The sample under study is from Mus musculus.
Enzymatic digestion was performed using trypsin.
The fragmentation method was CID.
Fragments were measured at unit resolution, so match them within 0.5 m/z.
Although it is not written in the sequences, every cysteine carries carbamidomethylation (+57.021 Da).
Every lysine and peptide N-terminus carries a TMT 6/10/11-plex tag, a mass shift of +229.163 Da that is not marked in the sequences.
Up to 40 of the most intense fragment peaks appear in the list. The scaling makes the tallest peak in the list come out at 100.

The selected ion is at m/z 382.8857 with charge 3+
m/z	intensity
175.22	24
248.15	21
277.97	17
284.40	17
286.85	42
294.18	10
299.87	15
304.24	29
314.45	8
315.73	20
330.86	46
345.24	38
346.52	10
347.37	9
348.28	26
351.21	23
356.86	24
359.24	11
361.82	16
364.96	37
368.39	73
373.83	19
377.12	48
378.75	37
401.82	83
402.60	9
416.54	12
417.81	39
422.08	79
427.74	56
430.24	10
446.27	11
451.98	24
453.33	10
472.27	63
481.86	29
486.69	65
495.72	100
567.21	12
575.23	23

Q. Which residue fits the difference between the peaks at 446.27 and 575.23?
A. Gap of 128.96 observed, consistent with residue mass 129.04 for glutamate (E).

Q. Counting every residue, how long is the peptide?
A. Length: 7 residues.

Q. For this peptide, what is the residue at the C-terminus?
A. Arginine, i.e. R.

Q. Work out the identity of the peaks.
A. 175.22 (y1), 286.85 (y4^2), 351.21 (y5^2), 401.82 (y6^2), 345.24 (b1), 446.27 (b2), 575.23 (b3), 486.69 (b6^2), 377.12 (precursor-18^3)

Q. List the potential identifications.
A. DTEQLRR - good, 95%

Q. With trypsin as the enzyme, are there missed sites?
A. It contains 1, located after R6.

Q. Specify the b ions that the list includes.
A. b1, b2, b3 and b6.

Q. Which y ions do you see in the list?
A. y1, y4, y5 and y6.

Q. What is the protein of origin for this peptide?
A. Cingulin (Cgn, P59242), residues 513 to 519.